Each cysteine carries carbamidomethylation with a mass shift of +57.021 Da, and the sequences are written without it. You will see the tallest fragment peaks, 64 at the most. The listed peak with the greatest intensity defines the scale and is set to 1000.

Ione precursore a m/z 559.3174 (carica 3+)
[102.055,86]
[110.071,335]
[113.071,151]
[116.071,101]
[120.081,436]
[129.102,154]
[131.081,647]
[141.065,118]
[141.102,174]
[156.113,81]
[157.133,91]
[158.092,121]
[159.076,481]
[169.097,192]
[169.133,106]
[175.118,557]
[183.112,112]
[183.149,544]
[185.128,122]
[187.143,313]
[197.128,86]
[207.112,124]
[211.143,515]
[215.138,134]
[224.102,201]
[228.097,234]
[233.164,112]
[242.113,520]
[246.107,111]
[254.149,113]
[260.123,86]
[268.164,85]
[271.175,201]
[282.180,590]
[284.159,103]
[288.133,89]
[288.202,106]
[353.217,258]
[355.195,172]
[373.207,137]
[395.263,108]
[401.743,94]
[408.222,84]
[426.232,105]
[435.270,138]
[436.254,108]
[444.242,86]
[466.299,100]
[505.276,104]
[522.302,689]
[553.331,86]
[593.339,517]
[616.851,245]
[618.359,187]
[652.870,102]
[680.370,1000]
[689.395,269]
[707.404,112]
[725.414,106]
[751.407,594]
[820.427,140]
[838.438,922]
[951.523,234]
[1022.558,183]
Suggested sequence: ASTIAPLALSASASFIR (prob. 99%)
Modifications: none
Theoretical neutral mass: 1674.9305 Da
Precursor mass error: -0.1 ppm
Intensity explained: 81%
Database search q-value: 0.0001
From protein: BMA-MYO-3 (Bma-myo-3, A0A1P6BIP7)
Protein positions: 1940-1956
Observed mass: 1674.930 Da
Peak labels: 175.118 [y1], 288.202 [y2], 435.270 [y3], 522.302 [y4], 593.339 [y5], 680.370 [y6], 751.407 [y7], 838.438 [y8], 951.523 [y9], 1022.558 [y10], 616.851 [y12++], 159.076 [b2], 260.123 [b3], 373.207 [b4], 444.242 [b5], 725.414 [b8], 158.092 [y1-NH3], 271.175 [y2-NH3], 505.276 [y4-NH3], 820.427 [y8-H2O], 141.065 [b2-H2O], 242.113 [b3-H2O], 355.195 [b4-H2O], 426.232 [b5-H2O], 707.404 [b8-H2O], 131.081 [a2], 141.102 [int(AP-CO)], 157.133 [int(IA-CO)], 169.097 [int(AP)], 183.149 [int(PL-CO)], 185.128 [int(IA)], 187.143 [int(TI-CO)], 197.128 [int(TI-H2O)], 211.143 [int(PL)], 215.138 [int(TI)], 228.097 [int(SAS-H2O)], 246.107 [int(SAS)], 282.180 [int(IAP)], 353.217 [int(APLA)], 395.263 [int(IAPL)], 553.331 [int(PLALSA)], 120.081 [Imm-F]

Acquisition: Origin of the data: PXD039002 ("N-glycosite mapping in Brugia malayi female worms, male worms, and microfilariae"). The origin of the sample is Brugia malayi. Sample conditions: material: whole worms; time: adult male; treatment: PNGase F deglycosylation in 18O water; extract: total tryptic peptides (no enrichment). Peptides were produced with trypsin as the protease. Source instrument: Q Exactive.